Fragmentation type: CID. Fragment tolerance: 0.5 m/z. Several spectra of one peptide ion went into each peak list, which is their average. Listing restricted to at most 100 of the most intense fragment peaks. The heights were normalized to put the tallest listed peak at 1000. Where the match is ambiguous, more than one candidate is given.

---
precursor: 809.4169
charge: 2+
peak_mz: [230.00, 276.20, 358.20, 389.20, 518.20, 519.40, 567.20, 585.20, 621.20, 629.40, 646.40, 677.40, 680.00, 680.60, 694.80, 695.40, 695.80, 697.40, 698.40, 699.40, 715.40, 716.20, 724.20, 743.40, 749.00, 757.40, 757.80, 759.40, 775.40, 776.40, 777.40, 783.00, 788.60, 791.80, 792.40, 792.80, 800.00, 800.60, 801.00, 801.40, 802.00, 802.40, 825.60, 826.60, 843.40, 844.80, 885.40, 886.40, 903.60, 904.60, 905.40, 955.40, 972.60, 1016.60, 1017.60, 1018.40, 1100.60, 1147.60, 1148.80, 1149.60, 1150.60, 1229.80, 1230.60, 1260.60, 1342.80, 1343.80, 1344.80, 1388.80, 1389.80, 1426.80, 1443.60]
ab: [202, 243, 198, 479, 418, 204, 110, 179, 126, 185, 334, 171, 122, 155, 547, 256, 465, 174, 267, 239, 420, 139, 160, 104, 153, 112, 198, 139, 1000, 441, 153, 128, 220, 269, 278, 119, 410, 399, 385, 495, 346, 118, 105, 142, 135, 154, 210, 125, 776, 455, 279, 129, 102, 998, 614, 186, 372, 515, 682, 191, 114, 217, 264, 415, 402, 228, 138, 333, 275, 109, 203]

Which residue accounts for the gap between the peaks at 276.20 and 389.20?
Gap 113.00: leucine or isoleucine (L/I), residue mass 113.08.

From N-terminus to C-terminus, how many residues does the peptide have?
Peptide length = 13 residues.

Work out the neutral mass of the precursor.
Take the m/z, subtract 1.00728, multiply what remains by 2, and you get 1616.819 Da.

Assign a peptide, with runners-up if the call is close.
TQQIMLQEQEITR
Est. probability: 99%

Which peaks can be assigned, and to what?
276.20	y2
389.20	y3
518.20	y4
646.40	y5
775.40	y6
903.60	y7
1016.60	y8
1147.60	y9
1260.60	y10
1388.80	y11
694.80	y11(2+)
230.00	b2
358.20	b3
715.40	b6
843.40	b7
972.60	b8
1100.60	b9
1342.80	b11
1443.60	b12
629.40	y5-NH3
757.40	y6-H2O
697.40	b6-H2O
698.40	b6-NH3
955.40	b8-NH3
1426.80	b12-NH3
800.60	parent-H2O(2+)
801.40	parent-NH3(2+)
776.40	y6+i
904.60	y7+i
1017.60	y8+i
1343.80	b11+i
1389.80	y11+i

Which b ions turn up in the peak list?
b2, b3, b6, b7, b8, b9, b11 and b12.

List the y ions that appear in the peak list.
y2, y3, y4, y5, y6, y7, y8, y9, y10 and y11.